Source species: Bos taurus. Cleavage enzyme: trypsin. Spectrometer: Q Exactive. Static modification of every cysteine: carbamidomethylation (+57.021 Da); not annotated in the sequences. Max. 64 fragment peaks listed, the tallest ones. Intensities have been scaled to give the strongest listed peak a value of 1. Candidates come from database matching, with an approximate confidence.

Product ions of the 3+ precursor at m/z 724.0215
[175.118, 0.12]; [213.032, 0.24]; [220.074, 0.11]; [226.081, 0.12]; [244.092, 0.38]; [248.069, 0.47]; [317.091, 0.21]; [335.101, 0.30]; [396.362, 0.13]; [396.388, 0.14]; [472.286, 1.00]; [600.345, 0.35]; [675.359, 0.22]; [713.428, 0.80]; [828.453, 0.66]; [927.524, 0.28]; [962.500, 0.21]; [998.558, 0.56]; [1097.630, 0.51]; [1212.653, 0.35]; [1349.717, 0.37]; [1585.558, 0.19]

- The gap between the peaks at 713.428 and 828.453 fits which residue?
  The observed gap, 115.025, agrees with the residue mass of aspartate (D), 115.027.

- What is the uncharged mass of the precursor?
  From (m/z − 1.00728) × 3 we get 2169.043 Da.

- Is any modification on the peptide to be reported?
  No, there is none to report.

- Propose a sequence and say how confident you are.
  SCSLSSAQHDVAVDLQPLSR
Certainty: confident, 99%

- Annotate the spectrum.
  {"y1": 175.118, "y4": 472.286, "y5": 600.345, "y6": 713.428, "y7": 828.453, "y8": 927.524, "y9": 998.558, "y10": 1097.630, "y11": 1212.653, "y12": 1349.717, "y12^2": 675.359, "b2": 248.069, "b3": 335.101, "b3-H2O": 317.091, "a2": 220.074}

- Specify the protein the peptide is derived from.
  Cation-independent mannose-6-phosphate receptor (IGF2R, P08169), residues 333 to 352.

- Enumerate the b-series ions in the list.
  b2 and b3.

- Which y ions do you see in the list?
  y1, y4, y5, y6, y7, y8, y9, y10, y11 and y12.

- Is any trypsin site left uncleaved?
  Missed sites: 0.